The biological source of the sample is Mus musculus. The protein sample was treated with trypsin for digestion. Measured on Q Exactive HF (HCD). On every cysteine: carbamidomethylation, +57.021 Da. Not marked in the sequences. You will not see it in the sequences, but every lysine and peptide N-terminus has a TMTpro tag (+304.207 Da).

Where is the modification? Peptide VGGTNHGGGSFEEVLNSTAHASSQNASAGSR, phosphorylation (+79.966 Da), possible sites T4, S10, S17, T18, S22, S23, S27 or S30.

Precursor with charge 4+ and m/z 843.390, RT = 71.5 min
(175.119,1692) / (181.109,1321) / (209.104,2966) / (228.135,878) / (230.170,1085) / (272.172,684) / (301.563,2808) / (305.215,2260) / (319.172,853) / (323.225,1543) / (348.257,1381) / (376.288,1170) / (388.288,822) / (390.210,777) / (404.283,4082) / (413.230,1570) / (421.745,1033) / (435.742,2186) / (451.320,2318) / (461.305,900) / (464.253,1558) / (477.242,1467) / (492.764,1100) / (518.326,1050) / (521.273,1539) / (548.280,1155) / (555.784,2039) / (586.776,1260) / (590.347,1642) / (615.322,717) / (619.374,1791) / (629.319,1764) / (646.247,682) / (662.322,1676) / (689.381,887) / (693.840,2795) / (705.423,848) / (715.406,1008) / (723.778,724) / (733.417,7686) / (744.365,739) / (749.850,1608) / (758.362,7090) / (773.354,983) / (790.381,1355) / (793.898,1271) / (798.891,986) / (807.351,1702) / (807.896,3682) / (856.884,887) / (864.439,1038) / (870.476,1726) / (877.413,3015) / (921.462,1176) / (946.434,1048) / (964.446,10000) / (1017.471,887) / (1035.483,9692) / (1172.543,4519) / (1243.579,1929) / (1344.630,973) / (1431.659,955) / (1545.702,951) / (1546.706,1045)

S10, not T4, is consistent with b6^2 at 435.742, b4 at 619.374 and b5 at 733.417. On the basis of b13^2 at 807.351, y15 at 1431.659 and y16 at 1545.702, the site that fits is S10, not S17. b13^2 at 807.351, y14 at 1344.630 and y15 at 1431.659 will fit S10 but will not fit T18. The modification resides on S10; written in full, VGGTNHGGGS[+79.9663]FEEVLNSTAHASSQNASAGSR.

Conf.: near certain, 99%
Labelled peaks:
- 175.119: y1
- 181.109: int(AH-CO)
- 209.104: int(AH)
- 228.135: int(LN)
- 305.215: intact tag
- 319.172: y3
- 376.288: a1
- 390.210: y4
- 404.283: b1
- 435.742: b6^2
- 461.305: b2
- 464.253: b7^2
- 477.242: y5
- 492.764: b8^2
- 518.326: b3
- 521.273: b9^2
- 548.280: y6
- 555.784: b10-H3PO4^2
- 586.776: y12^2
- 619.374: b4
- 629.319: b11-H3PO4^2
- 662.322: y7
- 693.840: b12-H3PO4^2
- 705.423: a5
- 715.406: b5-H2O
- 733.417: b5
- 758.362: b13-H3PO4^2
- 773.354: y16^2
- 790.381: y8
- 807.351: b13^2
- 807.896: b14-H3PO4^2
- 856.884: b14^2
- 864.439: b15-H3PO4^2
- 870.476: b6
- 877.413: y9
- 921.462: b16-H3PO4^2
- 946.434: y10-H2O
- 964.446: y10
- 1017.471: y11-H2O
- 1035.483: y11
- 1172.543: y12
- 1243.579: y13
- 1344.630: y14
- 1431.659: y15
- 1545.702: y16
- 1546.706: y16+i